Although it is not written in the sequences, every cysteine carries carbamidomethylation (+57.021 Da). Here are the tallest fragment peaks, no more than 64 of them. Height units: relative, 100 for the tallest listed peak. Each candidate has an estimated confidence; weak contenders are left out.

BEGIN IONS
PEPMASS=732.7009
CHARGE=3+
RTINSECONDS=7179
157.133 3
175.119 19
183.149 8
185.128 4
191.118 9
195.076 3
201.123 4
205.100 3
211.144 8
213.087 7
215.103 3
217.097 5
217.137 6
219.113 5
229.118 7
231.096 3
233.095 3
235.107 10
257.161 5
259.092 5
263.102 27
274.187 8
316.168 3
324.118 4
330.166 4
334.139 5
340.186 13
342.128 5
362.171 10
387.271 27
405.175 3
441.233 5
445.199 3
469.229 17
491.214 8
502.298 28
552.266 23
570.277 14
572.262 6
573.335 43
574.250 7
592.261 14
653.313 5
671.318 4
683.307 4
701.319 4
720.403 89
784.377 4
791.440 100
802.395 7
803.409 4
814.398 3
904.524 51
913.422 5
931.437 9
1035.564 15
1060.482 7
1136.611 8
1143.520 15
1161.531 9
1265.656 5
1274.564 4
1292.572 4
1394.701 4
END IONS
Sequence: FDVETPLEETMLAFADIVR (confidence 99%)
Mods: none; Molecular formula: C99H154N22O32S; Theoretical neutral mass: 2195.0820 Da; Intensity explained: 90%; Backbone bonds with an ion: 16 of 18; Organism: Myxococcus xanthus; Measured neutral mass: 2195.081 Da
Peak annotations: 791.440: y7, 720.403: y6, 904.524: y8, 573.335: y5, 502.298: y4, 387.271: y3, 263.102: b2, 175.119: y1, 469.229: int(PLEE), 1035.564: y9, 1143.520: b10-H2O, 570.277: int(PLEET), 592.261: b5, 340.186: int(PLE), 362.171: b3, 235.107: a2, 931.437: b8, 1161.531: b10, 191.118: int(AF-CO), 1136.611: y10, 183.149: int(PL-CO), 211.144: int(PL), 274.187: y2, 491.214: b4, 229.118: int(VE), 213.087: int(ET-H2O), 1060.482: b9, 574.250: b5-H2O, 802.395: b7, 219.113: int(AF), 441.233: int(ETPL), 334.139: int(FAD), 259.092: int(EE), 257.161: y2-NH3, 1265.656: y11, 913.422: b8-H2O, 701.319: int(PLEETM), 1394.701: y12, 1274.564: b11-H2O, 330.166: int(VET), 201.123: int(VE-CO), 1292.572: b11, 185.128: int(LA), 231.096: int(ET), 205.100: int(TM-CO), 157.133: int(LA-CO), 233.095: int(TM), 405.175: int(AFAD), 316.168: int(MLA), 215.103: int(DV)

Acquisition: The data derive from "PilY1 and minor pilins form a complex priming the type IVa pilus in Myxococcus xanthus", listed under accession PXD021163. The sample material stems from Myxococcus xanthus DK 1622. Sample conditions: strain: DK1622 derivative. Protein digestion was performed with trypsin. Mass spectrometer: Q Exactive.